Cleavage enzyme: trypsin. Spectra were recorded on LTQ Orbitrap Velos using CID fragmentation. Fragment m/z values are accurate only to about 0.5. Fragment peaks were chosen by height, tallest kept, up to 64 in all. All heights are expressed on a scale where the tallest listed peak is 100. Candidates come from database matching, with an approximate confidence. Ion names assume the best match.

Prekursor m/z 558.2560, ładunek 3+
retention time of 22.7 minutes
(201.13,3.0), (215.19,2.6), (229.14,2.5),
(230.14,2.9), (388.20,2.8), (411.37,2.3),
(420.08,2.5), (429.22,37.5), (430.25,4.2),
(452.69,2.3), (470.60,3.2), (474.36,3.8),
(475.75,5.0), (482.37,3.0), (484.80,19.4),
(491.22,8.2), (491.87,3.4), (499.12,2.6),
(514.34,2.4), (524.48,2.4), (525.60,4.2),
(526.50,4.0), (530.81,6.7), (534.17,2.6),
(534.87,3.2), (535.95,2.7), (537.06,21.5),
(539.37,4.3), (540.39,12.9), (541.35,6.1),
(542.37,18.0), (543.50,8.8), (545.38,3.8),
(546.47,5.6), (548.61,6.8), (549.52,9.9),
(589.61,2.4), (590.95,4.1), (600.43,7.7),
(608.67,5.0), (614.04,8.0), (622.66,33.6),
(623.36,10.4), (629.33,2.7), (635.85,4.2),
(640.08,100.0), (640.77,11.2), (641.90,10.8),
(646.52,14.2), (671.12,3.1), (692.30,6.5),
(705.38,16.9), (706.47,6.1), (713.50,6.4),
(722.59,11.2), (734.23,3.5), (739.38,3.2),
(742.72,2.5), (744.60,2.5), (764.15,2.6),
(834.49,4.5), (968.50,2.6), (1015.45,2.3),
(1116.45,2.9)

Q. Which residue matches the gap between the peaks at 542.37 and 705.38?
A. gap=163.01; residue=tyrosine (Y); residue mass=163.06

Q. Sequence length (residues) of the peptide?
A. 14 residues in total.

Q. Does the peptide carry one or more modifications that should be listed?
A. Yes, as follows: oxidation on M6 and oxidation on M7.

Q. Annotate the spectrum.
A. {"429.22": "y4", "622.66": "b10++", "484.80": "b8++", "542.37": "y5", "705.38": "y6", "722.59": "y12++", "491.22": "y8++", "614.04": "b10-H2O++", "600.43": "y10++", "692.30": "b6", "706.47": "y6 M+1", "834.49": "y7", "430.25": "y4 M+1", "545.38": "b5", "474.36": "b4", "230.14": "b2", "968.50": "b8"}

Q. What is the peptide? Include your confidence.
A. {"TKDEAM(ox)M(ox)EYLPANK": "high, 99%"}

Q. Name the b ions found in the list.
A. b2, b4, b5, b6, b8 and b10.